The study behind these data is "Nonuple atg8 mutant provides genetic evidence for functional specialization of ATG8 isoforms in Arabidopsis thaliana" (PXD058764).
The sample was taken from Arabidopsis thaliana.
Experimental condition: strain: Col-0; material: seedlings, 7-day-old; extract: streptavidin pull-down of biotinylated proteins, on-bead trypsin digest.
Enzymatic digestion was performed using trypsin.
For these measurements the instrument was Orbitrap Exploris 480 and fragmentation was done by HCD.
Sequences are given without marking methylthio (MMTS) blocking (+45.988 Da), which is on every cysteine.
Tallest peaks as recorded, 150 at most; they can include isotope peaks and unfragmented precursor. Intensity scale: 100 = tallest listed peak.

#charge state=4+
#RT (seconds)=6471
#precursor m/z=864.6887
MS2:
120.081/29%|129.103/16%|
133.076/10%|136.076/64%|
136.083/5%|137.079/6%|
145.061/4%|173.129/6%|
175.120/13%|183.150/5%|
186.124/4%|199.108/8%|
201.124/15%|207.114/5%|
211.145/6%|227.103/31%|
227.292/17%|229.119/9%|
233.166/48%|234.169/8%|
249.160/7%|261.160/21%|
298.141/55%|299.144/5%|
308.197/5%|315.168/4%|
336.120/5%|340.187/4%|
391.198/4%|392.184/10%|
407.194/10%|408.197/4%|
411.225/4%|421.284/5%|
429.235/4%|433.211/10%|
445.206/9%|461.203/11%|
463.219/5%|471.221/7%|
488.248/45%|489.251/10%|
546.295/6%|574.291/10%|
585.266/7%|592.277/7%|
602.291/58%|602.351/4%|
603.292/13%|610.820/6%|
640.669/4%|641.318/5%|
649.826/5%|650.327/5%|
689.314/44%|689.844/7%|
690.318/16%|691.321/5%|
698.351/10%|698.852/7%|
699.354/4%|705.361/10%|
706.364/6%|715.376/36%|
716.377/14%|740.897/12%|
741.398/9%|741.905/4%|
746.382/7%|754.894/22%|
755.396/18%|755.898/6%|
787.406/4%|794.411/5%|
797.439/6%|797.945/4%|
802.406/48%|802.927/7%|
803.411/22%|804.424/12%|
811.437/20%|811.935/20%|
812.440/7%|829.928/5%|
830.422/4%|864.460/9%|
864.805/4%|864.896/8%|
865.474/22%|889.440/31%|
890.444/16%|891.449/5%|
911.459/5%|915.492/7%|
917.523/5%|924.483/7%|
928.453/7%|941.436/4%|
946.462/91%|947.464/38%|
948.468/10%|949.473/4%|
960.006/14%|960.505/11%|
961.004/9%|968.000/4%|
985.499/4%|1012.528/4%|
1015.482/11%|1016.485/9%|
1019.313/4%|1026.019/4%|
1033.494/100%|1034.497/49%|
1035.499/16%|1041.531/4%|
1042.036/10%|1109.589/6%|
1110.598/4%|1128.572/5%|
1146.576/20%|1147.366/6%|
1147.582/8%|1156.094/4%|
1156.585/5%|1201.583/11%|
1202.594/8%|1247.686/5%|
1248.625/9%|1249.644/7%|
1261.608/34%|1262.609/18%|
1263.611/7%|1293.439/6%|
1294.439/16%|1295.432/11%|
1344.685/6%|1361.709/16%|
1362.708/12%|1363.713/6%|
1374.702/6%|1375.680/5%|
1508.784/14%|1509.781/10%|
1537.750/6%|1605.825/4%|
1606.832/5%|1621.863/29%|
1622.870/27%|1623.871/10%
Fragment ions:
ion	m/z
imm(F)	120.081
imm(Y)	136.076
imm(Y) isotope	137.079
internal GS	145.061
internal IS-CO	173.129
y1	175.120
internal PI-CO	183.150
internal GK	186.124
internal PE-CO	199.108
internal IS	201.124
internal PI	211.145
internal PE	227.103
internal ID	229.119
a2	233.166
a2 isotope	234.169
b2	261.160
internal PEA	298.141
internal PEA isotope	299.144
internal PPI	308.197
internal SIN	315.168
internal LPE	340.187
y3	391.198
internal YLD	392.184
internal LPEA	411.225
internal PPIL	421.284
internal LDIS	429.235
b4	433.211
internal PEAY	461.203
internal AYLD	463.219
y4-NH3	471.221
y4	488.248
y4 isotope	489.251
internal PEAYL	574.291
y5-NH3	585.266
y5	602.291
y5 isotope	603.292
b13-NH3++	641.318
b13++	649.826
b13++ isotope	650.327
internal PEAYLD	689.314
b14-NH3++	689.844
internal PEAYLD isotope	690.318
internal PEAYLD 2nd isotope	691.321
b14++	698.351
b14++ isotope	698.852
b14++ 2nd isotope	699.354
b7	705.361
b7 isotope	706.364
y6	715.376
y6 isotope	716.377
b15-NH3++	746.382
b15++	754.894
b15++ isotope	755.396
b15++ 2nd isotope	755.898
b8	802.406
b16-NH3++	802.927
b8 isotope	803.411
b16++	811.437
b16++ isotope	811.935
b16++ 2nd isotope	812.440
y8	889.440
y8 isotope	890.444
y8 2nd isotope	891.449
b9	915.492
b18++	924.483
y9-H2O	928.453
y9	946.462
y9 isotope	947.464
y9 2nd isotope	948.468
y9 3rd isotope	949.473
b19++	960.006
b19++ isotope	960.505
b19++ 2nd isotope	961.004
y10-H2O	1015.482
y10-H2O isotope	1016.485
y10	1033.494
y10 isotope	1034.497
y10 2nd isotope	1035.499
b20++	1041.531
y11-H2O	1128.572
y11	1146.576
y11 isotope	1147.582
b12	1201.583
b12 isotope	1202.594
y12	1261.608
y12 isotope	1262.609
y12 2nd isotope	1263.611
y13	1374.702
b15	1508.784
b15 isotope	1509.781
y14	1537.750
b16	1621.863
b16 isotope	1622.870
b16 2nd isotope	1623.871
Best match: IFN[Deamidated]GSGKPIDNGPPILPEAYLDISGSSINPSER
Estimated probability: 95%
Modifications: deamidation on N3 | Formula: C153H239N39O52 | Error: +0.0 ppm | Explained intensity: 80% | Bond coverage: 23 of 32